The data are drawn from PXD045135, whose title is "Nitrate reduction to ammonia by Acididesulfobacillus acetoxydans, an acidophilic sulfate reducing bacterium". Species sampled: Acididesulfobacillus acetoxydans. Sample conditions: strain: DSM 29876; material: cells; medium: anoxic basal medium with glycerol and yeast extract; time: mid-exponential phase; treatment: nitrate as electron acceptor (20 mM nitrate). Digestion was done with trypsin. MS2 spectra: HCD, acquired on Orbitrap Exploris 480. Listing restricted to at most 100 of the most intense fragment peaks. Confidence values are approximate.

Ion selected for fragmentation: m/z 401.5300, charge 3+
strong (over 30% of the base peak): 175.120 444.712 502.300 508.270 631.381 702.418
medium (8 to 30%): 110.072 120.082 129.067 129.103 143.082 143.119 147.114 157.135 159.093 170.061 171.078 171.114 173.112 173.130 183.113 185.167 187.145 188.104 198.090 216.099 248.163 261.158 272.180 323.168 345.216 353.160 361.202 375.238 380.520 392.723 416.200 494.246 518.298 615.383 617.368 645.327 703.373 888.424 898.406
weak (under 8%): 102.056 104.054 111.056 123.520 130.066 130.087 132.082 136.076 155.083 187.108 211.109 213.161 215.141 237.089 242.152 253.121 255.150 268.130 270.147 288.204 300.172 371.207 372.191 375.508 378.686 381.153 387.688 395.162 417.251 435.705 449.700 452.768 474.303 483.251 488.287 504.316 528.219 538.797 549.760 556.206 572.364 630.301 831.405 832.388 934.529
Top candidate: NTVGGEHFWR
Reliability: 99%
Calculated monoisotopic mass: 1201.5629 Da
Precursor error: +4.4 ppm
Intensity explained: 38%
Backbone bonds with an ion: 8 of 9
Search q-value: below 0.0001
Protein: Bacterial extracellular solute-binding protein, family 5, conserved site (DEACI_0594, A0A8S0W1U8)
Protein positions: 213-222
Species: Acididesulfobacillus acetoxydans
Order taken from the database: N1-T2
Identified fragments: Imm-E at 102.056 | Imm-H at 110.072 | Imm-F at 120.082 | Imm-W at 159.093 | y1 at 175.120 | a2 at 188.104 | b2-H2O at 198.090 | b2 at 216.099 | y4²⁺ at 323.168 | y2 at 361.202 | b4 at 372.191 | y5-H2O²⁺ at 378.686 | GGEH internal at 381.153 | y5²⁺ at 387.688 | y6²⁺ at 416.200 | y7-H2O²⁺ at 435.705 | y7²⁺ at 444.712 | y8²⁺ at 494.246 | y3 at 508.270 | y4 at 645.327 | y6 at 831.405 | y7 at 888.424